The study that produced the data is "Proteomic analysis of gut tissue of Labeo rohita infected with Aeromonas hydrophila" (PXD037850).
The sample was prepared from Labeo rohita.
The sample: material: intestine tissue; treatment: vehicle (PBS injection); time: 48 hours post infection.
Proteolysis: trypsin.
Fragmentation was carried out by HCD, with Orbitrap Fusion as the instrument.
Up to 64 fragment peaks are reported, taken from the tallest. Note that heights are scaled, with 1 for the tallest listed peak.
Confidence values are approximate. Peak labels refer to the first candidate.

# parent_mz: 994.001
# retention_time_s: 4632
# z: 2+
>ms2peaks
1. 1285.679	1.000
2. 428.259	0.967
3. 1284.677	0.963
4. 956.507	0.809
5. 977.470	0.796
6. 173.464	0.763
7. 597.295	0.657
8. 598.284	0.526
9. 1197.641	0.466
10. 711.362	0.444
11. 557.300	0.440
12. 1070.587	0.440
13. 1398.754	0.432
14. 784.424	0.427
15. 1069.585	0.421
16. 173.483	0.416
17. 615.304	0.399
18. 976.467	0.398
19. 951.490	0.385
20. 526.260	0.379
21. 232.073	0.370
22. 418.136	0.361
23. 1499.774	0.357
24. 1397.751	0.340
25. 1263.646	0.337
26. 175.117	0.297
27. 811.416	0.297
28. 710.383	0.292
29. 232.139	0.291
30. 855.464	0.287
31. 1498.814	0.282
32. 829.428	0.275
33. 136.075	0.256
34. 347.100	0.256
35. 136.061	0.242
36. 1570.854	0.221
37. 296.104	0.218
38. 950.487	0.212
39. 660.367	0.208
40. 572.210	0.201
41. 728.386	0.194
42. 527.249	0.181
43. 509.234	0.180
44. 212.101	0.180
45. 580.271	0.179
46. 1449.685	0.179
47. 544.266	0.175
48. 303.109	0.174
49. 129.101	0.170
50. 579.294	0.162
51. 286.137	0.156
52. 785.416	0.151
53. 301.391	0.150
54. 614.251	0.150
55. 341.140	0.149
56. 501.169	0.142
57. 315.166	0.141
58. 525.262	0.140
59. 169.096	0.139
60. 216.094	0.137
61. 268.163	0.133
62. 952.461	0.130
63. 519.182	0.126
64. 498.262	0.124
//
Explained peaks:
- y1 +R, 175.12
- y2 +G, 232.14
- y4 +PV, 428.26
- y5 +E, 557.30
- y7 +NI, 784.42
- y8 +A, 855.46
- y9 +T, 956.51
- y10 +I, 1069.59
- y11 +Q, 1197.64
- y12 +S, 1284.68
- y13 +L, 1397.75
- y14 +T, 1498.81
- b2 +AC[Carbamidomethyl], 232.07
- b3 +A, 303.11
- b4 +D, 418.14
- b6-H2O, 572.21
- int. C[Carbamidomethyl]AD, 347.10
- y10 13C, 1070.59
- y12 13C, 1285.68
- y13 13C, 1398.75
Putative peptide: AC[Carbamidomethyl]ADATLSQITANIEPVGR - almost certain, 99%
PTMs: carbamidomethylation on C2 | Monoisotopic mass: 1985.9840 Da | Share of listed intensity explained: 44% | Backbone bonds with an ion: 15 of 18 | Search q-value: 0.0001 | Protein: Guanine nucleotide-binding protein G(I)/G(S)/G(T) subunit beta-1 (H4Q32_006715, A0ABQ8MFW6) | Organism: Labeo rohita | Neutral mass: 1985.987 Da